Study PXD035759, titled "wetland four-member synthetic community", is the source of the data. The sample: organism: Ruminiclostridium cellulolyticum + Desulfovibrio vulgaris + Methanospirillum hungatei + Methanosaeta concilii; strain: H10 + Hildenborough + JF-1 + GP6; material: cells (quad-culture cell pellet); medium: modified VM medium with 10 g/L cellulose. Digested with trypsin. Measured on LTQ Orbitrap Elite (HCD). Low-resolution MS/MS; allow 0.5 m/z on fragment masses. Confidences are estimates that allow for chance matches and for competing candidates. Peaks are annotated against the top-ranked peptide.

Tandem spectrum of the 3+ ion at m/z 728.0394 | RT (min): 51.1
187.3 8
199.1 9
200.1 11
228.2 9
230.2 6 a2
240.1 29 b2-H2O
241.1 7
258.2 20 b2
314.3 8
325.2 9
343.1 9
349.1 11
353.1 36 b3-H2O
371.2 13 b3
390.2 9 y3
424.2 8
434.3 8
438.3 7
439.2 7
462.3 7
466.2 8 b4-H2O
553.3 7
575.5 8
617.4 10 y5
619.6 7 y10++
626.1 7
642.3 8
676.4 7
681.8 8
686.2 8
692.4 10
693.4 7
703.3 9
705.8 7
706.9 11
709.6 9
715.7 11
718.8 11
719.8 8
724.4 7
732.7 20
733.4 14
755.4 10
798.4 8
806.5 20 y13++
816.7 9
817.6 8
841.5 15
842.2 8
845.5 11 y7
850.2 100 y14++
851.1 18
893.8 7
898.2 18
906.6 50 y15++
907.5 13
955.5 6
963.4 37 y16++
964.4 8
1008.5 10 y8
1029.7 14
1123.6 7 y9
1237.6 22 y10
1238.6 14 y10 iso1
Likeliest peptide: EQLISFNINDYIDNIKDK - 0.99
Mods: none
Chemical formula: C97H152N24O33
Calculated monoisotopic mass: 2181.0954 Da
Mass error: +0.5 ppm
Cleavages seen: 10 of 17
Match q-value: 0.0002
Protein: inorganic diphosphatase (Ccel_0248, B8I555)
Precursor neutral mass: 2181.096 Da